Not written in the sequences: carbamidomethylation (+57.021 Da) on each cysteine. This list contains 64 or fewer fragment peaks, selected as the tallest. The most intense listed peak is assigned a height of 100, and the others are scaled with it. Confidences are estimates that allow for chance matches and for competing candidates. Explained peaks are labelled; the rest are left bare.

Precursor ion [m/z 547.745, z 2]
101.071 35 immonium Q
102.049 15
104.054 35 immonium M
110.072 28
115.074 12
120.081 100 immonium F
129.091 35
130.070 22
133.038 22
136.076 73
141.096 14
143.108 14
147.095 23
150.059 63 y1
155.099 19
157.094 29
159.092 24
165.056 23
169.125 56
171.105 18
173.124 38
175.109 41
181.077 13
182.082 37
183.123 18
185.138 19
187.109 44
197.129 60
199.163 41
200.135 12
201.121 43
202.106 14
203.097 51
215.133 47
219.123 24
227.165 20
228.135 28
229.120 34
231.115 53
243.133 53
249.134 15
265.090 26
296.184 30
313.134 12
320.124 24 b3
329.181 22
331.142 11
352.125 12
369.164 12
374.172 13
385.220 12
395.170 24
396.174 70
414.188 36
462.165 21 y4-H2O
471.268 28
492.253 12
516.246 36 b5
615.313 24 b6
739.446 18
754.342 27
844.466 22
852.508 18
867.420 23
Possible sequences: {"FGDPVVQSDM": "85%"}
Modifications: none
Bond coverage: 4 of 9
From protein: Heat shock 70 kDa protein 1A (HSPA1A, P0DMV8)
Location: 78-87
Observed mass: 1093.475 Da
Cleavage: one end was not made by the enzyme
Residues the ladder does not order: F1-D3, P4-V5, Q7-D9

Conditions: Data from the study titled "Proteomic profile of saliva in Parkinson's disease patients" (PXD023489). The sample analysed here came from Homo sapiens. Recorded for this sample: material: saliva. Enzymatic digestion was performed using trypsin. Instrument used: Q Exactive.